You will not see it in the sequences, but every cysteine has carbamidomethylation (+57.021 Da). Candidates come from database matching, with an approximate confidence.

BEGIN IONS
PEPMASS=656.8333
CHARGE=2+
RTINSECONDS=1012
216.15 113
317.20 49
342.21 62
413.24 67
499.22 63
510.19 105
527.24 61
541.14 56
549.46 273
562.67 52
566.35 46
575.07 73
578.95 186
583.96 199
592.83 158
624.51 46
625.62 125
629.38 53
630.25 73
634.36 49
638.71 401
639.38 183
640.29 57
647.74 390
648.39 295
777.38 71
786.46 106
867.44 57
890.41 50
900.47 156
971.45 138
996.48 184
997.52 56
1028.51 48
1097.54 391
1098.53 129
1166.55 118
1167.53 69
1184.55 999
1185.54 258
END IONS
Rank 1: unknown

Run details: Conditions of this sample: run type: standard; material: synthetic tryptic peptide pool. Setup: Orbitrap Fusion ETD, CID. Fragments were measured at unit resolution, so match them within 0.5 m/z. These are synthetic peptides, not a digest.